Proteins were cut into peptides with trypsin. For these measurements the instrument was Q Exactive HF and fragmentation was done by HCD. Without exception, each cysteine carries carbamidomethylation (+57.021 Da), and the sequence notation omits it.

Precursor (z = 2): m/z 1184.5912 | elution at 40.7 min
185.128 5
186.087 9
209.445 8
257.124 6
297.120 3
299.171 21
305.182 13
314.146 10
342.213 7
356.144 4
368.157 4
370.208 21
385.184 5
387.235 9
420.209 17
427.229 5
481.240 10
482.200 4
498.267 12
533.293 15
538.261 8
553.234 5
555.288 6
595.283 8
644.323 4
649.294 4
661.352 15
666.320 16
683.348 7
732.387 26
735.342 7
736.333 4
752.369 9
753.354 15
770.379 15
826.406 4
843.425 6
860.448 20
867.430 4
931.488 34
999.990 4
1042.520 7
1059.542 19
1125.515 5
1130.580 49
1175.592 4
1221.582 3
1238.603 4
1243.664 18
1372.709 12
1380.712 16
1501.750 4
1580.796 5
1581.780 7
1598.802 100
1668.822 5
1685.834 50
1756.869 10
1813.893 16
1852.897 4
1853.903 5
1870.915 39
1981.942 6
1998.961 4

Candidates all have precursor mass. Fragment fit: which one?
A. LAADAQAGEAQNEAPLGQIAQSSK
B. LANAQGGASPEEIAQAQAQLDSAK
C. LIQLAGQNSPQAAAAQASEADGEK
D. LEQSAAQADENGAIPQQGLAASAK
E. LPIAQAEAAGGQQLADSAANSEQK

B, LANAQGGASPEEIAQAQAQLDSAK.

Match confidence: 0.99
Peak labels:
mz,ion
305.182,y3
420.209,y4
533.293,y5
661.352,y6
732.387,y7
860.448,y8
931.488,y9
1059.542,y10
1130.580,y11
1243.664,y12
1372.709,y13
1501.750,y14
1598.802,y15
1685.834,y16
843.425,y16++
1756.869,y17
1813.893,y18
1870.915,y19
1998.961,y20
999.990,y20++
185.128,b2
299.171,b3
370.208,b4
498.267,b5
555.288,b6
683.348,b8
770.379,b9
867.430,b10
1125.515,b12
1238.603,b13
644.323,y6-NH3
1042.520,y10-NH3
1580.796,y15-H2O
1581.780,y15-NH3
1852.897,y19-H2O
1853.903,y19-NH3
1981.942,y20-NH3
481.240,b5-NH3
538.261,b6-NH3
595.283,b7-NH3
666.320,b8-NH3
752.369,b9-H2O
753.354,b9-NH3
1221.582,b13-NH3
342.213,a4
1175.592,p-H2O++
186.087,AN internal
257.124,ANA internal
314.146,NAQ internal
356.144,PEE internal
385.184,ANAQ internal